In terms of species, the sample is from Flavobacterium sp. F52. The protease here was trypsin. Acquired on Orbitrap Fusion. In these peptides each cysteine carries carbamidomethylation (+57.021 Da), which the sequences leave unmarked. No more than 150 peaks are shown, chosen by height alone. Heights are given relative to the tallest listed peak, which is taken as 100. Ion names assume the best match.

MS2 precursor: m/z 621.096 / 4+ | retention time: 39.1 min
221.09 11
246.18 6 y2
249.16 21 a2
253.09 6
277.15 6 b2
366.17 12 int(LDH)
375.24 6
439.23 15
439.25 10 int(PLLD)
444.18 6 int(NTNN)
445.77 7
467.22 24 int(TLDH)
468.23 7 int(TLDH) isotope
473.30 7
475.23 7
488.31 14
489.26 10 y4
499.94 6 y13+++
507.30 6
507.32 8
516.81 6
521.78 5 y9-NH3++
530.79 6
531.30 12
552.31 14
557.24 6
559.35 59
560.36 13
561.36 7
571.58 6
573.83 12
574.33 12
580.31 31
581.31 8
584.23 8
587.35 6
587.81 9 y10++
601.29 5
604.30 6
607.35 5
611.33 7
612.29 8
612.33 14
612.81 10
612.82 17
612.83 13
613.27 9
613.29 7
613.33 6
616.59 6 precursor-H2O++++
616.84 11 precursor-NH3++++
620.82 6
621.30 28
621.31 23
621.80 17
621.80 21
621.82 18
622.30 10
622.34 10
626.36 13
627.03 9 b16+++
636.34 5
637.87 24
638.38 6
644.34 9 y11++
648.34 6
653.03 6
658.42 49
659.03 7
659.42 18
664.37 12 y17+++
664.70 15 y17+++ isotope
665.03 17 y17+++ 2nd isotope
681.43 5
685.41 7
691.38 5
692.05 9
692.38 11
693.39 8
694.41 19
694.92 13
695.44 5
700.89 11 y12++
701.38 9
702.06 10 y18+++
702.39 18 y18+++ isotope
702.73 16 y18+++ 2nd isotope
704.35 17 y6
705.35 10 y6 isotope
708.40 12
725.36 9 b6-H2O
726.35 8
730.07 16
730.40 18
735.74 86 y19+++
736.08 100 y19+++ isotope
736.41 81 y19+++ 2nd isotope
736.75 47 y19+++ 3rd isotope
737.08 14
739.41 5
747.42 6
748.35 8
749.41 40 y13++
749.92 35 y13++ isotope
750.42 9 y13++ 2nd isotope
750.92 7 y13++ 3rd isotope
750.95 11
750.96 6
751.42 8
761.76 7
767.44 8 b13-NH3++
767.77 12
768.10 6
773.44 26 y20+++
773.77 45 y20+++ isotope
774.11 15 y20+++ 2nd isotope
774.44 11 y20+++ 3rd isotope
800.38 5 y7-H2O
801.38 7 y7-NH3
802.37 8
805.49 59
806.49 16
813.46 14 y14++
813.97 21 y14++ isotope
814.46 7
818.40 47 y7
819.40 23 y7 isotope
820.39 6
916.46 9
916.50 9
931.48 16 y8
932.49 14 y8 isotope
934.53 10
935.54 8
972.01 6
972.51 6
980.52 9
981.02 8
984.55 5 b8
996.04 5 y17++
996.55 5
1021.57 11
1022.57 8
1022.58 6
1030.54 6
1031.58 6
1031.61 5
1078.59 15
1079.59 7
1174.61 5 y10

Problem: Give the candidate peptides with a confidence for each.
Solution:
1. YLTLDHIKPLLDKLNTNNEVK 99%